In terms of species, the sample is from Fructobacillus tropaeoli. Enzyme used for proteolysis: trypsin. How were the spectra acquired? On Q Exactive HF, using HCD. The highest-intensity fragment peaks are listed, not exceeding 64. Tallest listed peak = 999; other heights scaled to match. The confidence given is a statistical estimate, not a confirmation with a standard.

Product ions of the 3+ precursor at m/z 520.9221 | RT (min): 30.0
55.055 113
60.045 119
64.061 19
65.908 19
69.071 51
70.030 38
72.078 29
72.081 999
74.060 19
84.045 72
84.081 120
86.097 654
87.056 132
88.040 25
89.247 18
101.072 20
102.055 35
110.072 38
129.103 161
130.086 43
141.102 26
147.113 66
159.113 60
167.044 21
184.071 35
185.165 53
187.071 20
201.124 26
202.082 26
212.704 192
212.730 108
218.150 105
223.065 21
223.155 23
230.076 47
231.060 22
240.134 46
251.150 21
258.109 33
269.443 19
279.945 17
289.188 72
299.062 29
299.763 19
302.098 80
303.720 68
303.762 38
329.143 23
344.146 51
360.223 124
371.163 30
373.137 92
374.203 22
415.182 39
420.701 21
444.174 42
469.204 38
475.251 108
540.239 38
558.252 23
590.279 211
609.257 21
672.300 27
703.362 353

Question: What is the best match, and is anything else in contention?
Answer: EKNDANSVIDDAAAK
Confidence in the match: 99%

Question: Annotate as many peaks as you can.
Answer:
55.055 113 ?
60.045 119 S immonium
64.061 19 ?
65.908 19 ?
69.071 51 ?
70.030 38 ?
72.078 29 ?
72.081 999 V immonium
74.060 19 y1^2
84.045 72 E-18 immonium
84.081 120 K-17 immonium
86.097 654 L/I immonium
87.056 132 N immonium
88.040 25 D immonium
89.247 18 ?
101.072 20 ?
102.055 35 a1
110.072 38 ?
129.103 161 y1-18
130.086 43 y1-17
141.102 26 ?
147.113 66 y1
159.113 60 ?
167.044 21 ?
184.071 35 int(NS-18)
185.165 53 ?
187.071 20 int(DA)
201.124 26 y2-17
202.082 26 int(NS)
212.704 192 ?
212.730 108 ?
218.150 105 y2
223.065 21 ?
223.155 23 ?
230.076 47 int(ND)
231.060 22 int(DD)
240.134 46 b2-18
251.150 21 ?
258.109 33 int(DAA)
269.443 19 ?
279.945 17 ?
289.188 72 y3
299.062 29 ?
299.763 19 ?
302.098 80 int(DDA)
303.720 68 ?
303.762 38 ?
329.143 23 ?
344.146 51 int(IDD)
360.223 124 y4
371.163 30 b7-18^2
373.137 92 int(DDAA)
374.203 22 ?
415.182 39 int(IDDA)
420.701 21 b8-18^2
444.174 42 ?
469.204 38 b4-18
475.251 108 y5
540.239 38 b5-18
558.252 23 b5
590.279 211 y6
609.257 21 ?
672.300 27 b6
703.362 353 y7